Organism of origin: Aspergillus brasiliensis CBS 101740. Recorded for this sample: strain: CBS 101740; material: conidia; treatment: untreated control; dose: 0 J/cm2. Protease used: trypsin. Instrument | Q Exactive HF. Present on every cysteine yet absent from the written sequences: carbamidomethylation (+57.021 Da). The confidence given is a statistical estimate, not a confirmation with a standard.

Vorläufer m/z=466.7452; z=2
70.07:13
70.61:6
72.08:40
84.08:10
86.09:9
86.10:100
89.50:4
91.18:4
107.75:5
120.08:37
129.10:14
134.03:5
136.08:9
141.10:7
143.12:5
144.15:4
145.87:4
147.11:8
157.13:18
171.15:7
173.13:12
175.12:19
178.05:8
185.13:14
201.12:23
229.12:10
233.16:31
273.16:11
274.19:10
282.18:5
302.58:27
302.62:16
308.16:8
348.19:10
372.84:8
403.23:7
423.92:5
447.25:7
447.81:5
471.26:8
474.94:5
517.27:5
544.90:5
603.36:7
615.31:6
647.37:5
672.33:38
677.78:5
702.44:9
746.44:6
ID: LFGPDEVR - fairly confident
Formula: C42H65N11O13; Monoisotopic mass: 931.4763 Da; Mass error: -0.5 ppm; Cleavages seen: 5 of 7; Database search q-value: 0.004; Protein match: Glutathione reductase (ASPBRDRAFT_33102, A0A1L9U9Z1); Location: 429-436; Protein's organism: Aspergillus brasiliensis; Stretches of unproven order: L1-F2, P4-D5
Peak identities: 175.12 is y(1), 274.19 is y(2), 403.23 is y(3), 615.31 is y(5), 308.16 is y(5)^2+, 672.33 is y(6), 233.16 is a(2), 201.12 is int(EV-CO), 229.12 is int(EV), 70.07 is P immonium, 72.08 is V immonium, 86.10 is L/I immonium, 120.08 is F immonium